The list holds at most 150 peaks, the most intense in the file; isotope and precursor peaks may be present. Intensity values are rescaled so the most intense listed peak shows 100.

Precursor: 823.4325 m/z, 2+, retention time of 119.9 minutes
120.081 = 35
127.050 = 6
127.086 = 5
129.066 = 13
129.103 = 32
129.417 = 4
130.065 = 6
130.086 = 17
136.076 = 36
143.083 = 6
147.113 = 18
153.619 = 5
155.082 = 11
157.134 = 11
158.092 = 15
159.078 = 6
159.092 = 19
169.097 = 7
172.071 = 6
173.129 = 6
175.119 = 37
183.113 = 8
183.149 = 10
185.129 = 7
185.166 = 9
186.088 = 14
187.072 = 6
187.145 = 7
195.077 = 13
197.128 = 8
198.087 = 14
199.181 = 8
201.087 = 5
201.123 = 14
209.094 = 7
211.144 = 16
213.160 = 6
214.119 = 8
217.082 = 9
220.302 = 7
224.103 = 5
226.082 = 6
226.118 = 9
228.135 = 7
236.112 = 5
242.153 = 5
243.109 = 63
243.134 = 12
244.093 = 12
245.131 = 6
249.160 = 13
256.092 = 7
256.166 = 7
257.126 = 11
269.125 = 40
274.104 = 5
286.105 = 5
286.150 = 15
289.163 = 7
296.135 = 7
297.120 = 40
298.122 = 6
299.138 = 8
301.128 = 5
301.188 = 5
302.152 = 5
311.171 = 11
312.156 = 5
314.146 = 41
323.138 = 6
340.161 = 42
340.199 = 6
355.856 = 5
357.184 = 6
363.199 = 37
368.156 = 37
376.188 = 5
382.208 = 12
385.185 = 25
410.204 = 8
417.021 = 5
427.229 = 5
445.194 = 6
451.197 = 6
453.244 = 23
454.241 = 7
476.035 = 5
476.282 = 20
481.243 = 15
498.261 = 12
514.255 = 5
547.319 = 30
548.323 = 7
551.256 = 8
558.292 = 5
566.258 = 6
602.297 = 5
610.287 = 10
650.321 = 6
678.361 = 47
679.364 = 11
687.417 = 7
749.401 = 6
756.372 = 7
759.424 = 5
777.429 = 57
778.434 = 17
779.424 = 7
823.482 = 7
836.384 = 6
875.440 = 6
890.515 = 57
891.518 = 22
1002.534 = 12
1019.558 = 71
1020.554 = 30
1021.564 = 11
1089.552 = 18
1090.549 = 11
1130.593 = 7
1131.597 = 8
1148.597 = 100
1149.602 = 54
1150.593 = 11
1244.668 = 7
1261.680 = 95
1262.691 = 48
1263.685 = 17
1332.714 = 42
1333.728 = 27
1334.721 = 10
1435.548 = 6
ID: AGNAALEEIVMAISTR
Certainty: confident, 99%
Elemental formula: C69H120N20O24S; Monoisotopic mass: 1644.8505 Da; Mass error: -0.0 ppm; Order not fixed by the main ion series: A1-G2, S14-T15
Annotated peaks:
129.066: b2
143.083: internal-AA
157.134: internal-AL-28
158.092: y1-17
172.071: internal-GN
173.129: internal-IS-28
175.119: y1
183.113: internal-IS-18
185.129: internal-AL
185.166: internal-IV-28
186.088: internal-NA
201.123: internal-IS
213.160: internal-IV
226.082: b3-17
243.109: b3
243.134: internal-LE
256.166: internal-AAL
257.126: internal-NAA
286.150: a4
296.135: b4-18
297.120: b4-17
298.122: b4-17 13C
302.152: internal-VMA
314.146: b4
363.199: y3
368.156: b5-17
385.185: b5
476.282: y4
481.243: b6-17
498.261: b6
547.319: y5
548.323: y5 13C
610.287: b7-17
678.361: y6
679.364: y6 13C
759.424: y7-18
777.429: y7
778.434: y7 13C
890.515: y8
891.518: y8 13C
1002.534: y9-17
1019.558: y9
1020.554: y9 13C
1021.564: y9 13C2
1130.593: y10-18
1131.597: y10-18 13C
1148.597: y10
1149.602: y10 13C
1244.668: y11-17
1261.680: y11
1262.691: y11 13C
1263.685: y11 13C2
1332.714: y12
1333.728: y12 13C
1334.721: y12 13C2

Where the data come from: Protein cleavage by trypsin. The mass spectrometer used was Q Exactive, with HCD as the fragmentation method.